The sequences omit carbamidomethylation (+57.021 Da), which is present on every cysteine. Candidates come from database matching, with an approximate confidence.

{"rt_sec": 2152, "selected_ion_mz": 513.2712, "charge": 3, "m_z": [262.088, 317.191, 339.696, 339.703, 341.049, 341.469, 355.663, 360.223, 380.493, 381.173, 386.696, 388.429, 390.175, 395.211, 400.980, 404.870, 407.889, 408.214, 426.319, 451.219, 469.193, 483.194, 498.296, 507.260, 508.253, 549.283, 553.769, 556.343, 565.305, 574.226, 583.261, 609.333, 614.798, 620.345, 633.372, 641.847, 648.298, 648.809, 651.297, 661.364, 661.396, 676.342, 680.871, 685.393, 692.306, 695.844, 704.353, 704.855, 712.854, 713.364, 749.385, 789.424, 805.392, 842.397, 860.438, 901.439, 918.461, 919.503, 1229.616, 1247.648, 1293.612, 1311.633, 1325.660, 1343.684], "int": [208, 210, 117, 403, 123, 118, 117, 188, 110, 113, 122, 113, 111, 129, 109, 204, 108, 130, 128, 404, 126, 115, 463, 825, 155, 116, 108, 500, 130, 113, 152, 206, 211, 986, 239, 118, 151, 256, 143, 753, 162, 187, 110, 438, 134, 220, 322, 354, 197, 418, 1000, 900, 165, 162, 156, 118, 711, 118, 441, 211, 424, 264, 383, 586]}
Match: LLRDYQELM(+15.99)NVK (prob. 99%)
Modifications: oxidation on M9
Mass error: -3.4 ppm
Intensity explained: 51%
Bonds covered: 8 of 11
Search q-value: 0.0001
Fragment assignments: 360.223 [y3], 507.260 [y4], 620.345 [y5], 749.385 [y6], 1311.633 [y10], 712.854 [y11^2], 498.296 [b4], 661.364 [b5], 789.424 [b6], 395.211 [b6^2], 918.461 [b7], 556.343 [y5-CH4SO], 1293.612 [y10-H2O], 704.353 [y11-NH3^2], 386.696 [b6-NH3^2], 901.439 [b7-NH3], 451.219 [b7-NH3^2], 633.372 [a5], 704.855 [y11-NH3^2 M+1]

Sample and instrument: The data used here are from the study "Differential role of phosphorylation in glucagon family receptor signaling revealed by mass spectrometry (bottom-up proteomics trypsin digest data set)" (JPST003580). Organism of origin: Homo sapiens. Sample details: strain: FreeStyle 293-F; material: cells; treatment: vehicle (DMSO); time: 10 min. Protein digestion was performed with trypsin.